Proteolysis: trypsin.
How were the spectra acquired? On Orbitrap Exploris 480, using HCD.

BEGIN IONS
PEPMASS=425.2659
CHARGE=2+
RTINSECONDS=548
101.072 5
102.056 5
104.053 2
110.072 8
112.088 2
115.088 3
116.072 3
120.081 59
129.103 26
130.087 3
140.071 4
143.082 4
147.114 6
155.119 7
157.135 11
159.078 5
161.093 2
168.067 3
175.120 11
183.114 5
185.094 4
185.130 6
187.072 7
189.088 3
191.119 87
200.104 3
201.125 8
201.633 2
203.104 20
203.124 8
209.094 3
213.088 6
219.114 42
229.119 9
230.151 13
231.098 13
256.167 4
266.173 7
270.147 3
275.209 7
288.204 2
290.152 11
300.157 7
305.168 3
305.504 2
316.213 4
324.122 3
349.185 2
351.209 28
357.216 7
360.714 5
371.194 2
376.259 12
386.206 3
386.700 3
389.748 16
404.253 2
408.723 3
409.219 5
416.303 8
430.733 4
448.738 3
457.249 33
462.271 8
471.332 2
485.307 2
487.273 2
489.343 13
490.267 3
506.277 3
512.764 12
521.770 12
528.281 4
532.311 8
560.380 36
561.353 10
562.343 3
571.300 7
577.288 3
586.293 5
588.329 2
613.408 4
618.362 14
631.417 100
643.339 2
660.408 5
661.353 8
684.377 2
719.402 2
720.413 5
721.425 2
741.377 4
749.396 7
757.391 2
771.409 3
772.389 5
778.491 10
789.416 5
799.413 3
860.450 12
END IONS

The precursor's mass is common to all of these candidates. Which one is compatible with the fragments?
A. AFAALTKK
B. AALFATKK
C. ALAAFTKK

A: AFAALTKK. Matching the b and y ions to the spectrum gives 11 for A, 7 for B and 7 for C.

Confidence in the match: 99%
Annotated peaks: y6 (631.417); a2 (191.119); Imm-F (120.081); b2 (219.114); y5 (560.380); y1-H2O (129.103); y7++ (389.748); int(TK) (230.151); y4 (489.343); y3 (376.259); b3 (290.152); int(AL-CO) (157.135); y7 (778.491); y2 (275.209); int(AALT) (357.216); y1 (147.114); int(AL) (185.130); y6++ (316.213); y6-H2O (613.408); int(AAL) (256.167); int(AA) (143.082); int(AA-CO) (115.088); y1-NH3 (130.087); y4-H2O (471.332)
Looks chimeric with: LDALAQEGAKEK [z=3] - b2 (229.119); b3 (300.157); y3 (404.253); y5 (532.311); y6 (661.353); y7 (789.416); y8 (860.450)